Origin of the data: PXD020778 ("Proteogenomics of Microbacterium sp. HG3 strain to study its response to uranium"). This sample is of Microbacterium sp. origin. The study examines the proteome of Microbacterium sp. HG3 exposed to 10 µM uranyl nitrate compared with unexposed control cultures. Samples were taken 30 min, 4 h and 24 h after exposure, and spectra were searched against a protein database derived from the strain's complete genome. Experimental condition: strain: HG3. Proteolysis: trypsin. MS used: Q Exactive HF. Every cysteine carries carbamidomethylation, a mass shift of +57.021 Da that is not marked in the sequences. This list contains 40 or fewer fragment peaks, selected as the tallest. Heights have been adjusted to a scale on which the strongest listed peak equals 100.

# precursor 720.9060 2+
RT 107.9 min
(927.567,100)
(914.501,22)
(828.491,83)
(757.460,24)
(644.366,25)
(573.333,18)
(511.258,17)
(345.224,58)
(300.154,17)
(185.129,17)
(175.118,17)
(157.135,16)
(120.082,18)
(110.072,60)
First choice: LADDVVAIALDGLR
Posterior probability: 70%
Other possibilities: LADDVVALALDGLR (30%)
Mass alone cannot separate the I and L versions.
Neutral mass: 1439.797 Da
Fragment annotation for the leading candidate: a2 157.135; y1 175.118; b2 185.129; b3 300.154; y3 345.224; y5 573.333; y6 644.366; y7 757.460; y8 828.491; y9 927.567